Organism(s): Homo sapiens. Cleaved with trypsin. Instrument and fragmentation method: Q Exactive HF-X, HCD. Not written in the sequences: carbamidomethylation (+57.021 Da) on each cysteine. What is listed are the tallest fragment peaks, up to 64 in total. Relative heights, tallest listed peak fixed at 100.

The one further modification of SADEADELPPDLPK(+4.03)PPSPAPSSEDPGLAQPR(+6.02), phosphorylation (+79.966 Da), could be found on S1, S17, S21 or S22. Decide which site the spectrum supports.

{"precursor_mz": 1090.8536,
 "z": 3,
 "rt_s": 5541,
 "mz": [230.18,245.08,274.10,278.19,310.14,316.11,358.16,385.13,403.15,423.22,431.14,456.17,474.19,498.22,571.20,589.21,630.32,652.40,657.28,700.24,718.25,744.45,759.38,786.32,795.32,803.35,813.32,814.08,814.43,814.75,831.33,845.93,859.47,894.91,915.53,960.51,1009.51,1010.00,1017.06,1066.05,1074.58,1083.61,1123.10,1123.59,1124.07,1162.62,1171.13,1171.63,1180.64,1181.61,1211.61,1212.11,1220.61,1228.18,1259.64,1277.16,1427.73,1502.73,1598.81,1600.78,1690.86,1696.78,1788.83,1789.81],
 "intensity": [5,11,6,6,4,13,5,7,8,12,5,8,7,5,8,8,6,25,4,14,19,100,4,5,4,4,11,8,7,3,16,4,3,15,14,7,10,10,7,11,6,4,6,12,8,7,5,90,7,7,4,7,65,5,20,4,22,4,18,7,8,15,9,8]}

For y12^2 at 630.32, y12 at 1259.64 and y14 at 1427.73, S17 gives a match and placement on S21 gives none. On the basis of y12^2 at 630.32, y12 at 1259.64 and y14 at 1427.73, the site that fits is S17, not S22. b7 at 718.25, b8 at 831.33 and y23^2 at 1220.61: consistent with S17, not with S1. Answer: S17 (SADEADELPPDLPK(+4.03)PPS(+79.97)PAPSSEDPGLAQPR(+6.02)).

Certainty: secure
Ion assignments:
- y7, 744.45
- y23-H3PO4^2, 1171.63
- y23^2, 1220.61
- int PPDLPK(+4.03), 652.40
- y14, 1427.73
- y12, 1259.64
- b7, 718.25
- b8, 831.33
- y17^2, 894.91
- b7-H2O, 700.24
- int ADE, 316.11
- int LPPD, 423.22
- int DE, 245.08
- y20^2, 1066.05
- b8-H2O, 813.32
- y19^2, 1009.51
- y17, 1788.83
- b5-H2O, 456.17
- b6-H2O, 571.20
- y17-H3PO4, 1690.86
- b4, 403.15
- b6, 589.21
- b5, 474.19
- b4-H2O, 385.13
- y20-H3PO4^2, 1017.06
- y19-H3PO4^2, 960.51
- y23-NH3^2, 1212.11
- y21-H3PO4^2, 1074.58
- y22-H3PO4^2, 1123.10
- b3, 274.10
- y2, 278.19
- y12^2, 630.32
- int DEAD, 431.14
- int PK(+4.03), 230.18
- y24-H3PO4^2, 1228.18
- int DEL, 358.16
- y17-H3PO4^2, 845.93
- y23-H2O^2, 1211.61
- a8, 803.35
- int PPD, 310.14
- y24^2, 1277.16
- y8, 859.47